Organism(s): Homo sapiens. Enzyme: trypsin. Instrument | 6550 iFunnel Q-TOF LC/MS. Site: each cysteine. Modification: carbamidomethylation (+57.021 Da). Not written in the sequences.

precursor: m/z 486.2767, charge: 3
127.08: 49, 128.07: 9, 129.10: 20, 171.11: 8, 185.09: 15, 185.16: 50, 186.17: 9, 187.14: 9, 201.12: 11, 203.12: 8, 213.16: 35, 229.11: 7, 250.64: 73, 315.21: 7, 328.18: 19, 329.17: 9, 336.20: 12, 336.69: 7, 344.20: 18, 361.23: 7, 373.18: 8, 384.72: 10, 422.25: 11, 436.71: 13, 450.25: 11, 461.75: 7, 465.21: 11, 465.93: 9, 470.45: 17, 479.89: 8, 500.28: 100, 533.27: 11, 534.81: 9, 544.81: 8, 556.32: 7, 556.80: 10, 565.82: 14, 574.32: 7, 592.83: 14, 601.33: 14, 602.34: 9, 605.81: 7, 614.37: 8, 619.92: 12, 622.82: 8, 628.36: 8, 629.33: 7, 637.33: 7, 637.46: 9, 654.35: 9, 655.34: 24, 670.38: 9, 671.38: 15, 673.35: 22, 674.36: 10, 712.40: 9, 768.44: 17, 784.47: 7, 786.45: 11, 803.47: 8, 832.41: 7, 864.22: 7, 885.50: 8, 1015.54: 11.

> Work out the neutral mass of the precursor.
Using (m/z − 1.00728) × 3, the mass is 1455.808 Da.

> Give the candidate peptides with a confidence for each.
VLDPFTIK(+43.01)PLDR 90%

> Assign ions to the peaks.
y(4) 500.28, y(4)^2 250.64, a(2) 185.16, b(2) 213.16, b(6)-H2O 655.34, b(6) 673.35, b(3) 328.18, y(5) 671.38, y(5)^2 336.20, y(8)-NH3 1015.54, y(9)-NH3^2 556.80, y(5)-NH3 654.35, y(10)^2 622.82, y(7) 885.50, y(6) 784.47

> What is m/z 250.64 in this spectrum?
m/z 250.64: y(4)^2, the last 4 residues (PLDR), charge 2+.

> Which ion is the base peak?
m/z: 500.28 | Ion: y(4) | Description: the last 4 residues (PLDR), charge 1+

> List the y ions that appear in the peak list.
y4, y5, y6, y7 and y10.

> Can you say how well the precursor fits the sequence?
Referenced to the computed m/z of 486.2768, the error is -0.2 ppm.